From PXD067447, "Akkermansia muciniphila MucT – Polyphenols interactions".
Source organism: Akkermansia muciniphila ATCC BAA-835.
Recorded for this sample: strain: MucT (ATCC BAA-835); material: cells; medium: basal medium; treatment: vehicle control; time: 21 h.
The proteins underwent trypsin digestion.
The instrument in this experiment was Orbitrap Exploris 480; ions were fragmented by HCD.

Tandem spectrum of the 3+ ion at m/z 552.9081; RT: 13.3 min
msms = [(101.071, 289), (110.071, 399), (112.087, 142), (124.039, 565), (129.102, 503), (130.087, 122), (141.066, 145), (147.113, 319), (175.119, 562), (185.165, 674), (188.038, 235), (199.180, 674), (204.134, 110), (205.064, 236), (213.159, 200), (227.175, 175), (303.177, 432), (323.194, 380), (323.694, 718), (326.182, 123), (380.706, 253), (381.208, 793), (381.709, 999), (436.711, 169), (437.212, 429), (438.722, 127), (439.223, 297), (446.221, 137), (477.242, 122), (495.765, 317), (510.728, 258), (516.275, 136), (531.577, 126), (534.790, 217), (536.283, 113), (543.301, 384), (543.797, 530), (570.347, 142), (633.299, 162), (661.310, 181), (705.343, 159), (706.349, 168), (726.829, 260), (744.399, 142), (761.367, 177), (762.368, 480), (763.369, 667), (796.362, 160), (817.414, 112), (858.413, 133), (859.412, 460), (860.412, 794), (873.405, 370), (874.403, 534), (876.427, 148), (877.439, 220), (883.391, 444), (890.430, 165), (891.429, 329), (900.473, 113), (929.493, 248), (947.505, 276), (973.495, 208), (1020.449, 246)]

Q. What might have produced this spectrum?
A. {"GM(ox)MSTIHSYTNDQR": "99%"}

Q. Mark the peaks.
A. immonium Q (101.071), immonium H (110.071), immonium R-NH3 (112.087), b2-CH4SO (141.066), y1 (175.119), b2 (205.064), y2 (303.177), y8(2+) (510.728), prec-CH4SO(3+) (531.577), y5 (633.299), y11(2+) (661.310), y12(2+) (726.829), y6 (796.362), y7 (883.391), y8 (1020.449)

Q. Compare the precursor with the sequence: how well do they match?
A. Calculation gives m/z 552.9083, hence an error of -0.4 ppm.

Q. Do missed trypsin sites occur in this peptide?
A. No missed cleavages.

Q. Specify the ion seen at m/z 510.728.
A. The peak at m/z 510.728 belongs to y8(2+), i.e. the last 8 residues (HSYTNDQR), charge 2+.

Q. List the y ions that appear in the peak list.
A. y1, y2, y5, y6, y7, y8, y11 and y12.